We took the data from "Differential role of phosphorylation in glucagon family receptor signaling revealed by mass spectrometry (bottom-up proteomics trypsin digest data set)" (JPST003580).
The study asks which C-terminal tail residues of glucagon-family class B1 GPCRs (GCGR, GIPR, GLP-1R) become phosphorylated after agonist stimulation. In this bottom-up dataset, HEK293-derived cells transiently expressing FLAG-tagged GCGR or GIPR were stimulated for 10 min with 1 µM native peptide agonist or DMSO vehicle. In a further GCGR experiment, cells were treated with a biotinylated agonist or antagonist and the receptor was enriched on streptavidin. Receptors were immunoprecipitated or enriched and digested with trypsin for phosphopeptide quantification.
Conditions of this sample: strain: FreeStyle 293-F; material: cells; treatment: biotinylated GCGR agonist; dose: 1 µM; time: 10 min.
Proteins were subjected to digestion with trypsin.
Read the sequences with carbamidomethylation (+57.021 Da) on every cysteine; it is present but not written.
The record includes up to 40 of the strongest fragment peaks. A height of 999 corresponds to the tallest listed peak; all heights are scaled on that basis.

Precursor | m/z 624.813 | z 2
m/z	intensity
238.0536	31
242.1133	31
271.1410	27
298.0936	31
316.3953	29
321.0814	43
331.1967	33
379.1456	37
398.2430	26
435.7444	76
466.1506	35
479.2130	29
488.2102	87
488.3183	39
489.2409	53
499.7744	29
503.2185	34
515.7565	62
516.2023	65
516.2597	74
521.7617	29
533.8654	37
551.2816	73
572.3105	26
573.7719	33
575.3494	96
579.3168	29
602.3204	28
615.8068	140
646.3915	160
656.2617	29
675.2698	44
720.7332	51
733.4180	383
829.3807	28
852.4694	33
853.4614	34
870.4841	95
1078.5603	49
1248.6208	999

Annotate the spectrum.
ion	m/z
b(3)	379.1456
y(8)²⁺	435.7444
b(9)-H2O²⁺	479.2130
a(4)	488.2102
y(4)	488.3183
y(9)²⁺	515.7565
b(4)	516.2023
y(9)²⁺ isotope	516.2597
y(10)²⁺	551.2816
y(5)	575.3494
p-H2O²⁺	615.8068
y(6)	646.3915
b(6)-H2O	656.2617
y(7)	733.4180
y(8)-H2O	852.4694
y(8)-NH3	853.4614
y(8)	870.4841
p	1248.6208

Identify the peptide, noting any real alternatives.
- FACHSASLTVR | firm, 99%

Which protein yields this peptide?
Non-POU domain-containing octamer-binding protein (NONO, Q15233), residues 143 to 153.

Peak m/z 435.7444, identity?
m/z 435.7444: y(8)²⁺, the last 8 residues (HSASLTVR), charge 2+.

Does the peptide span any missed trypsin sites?
Zero.

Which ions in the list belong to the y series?
y4, y5, y6, y7, y8, y9 and y10.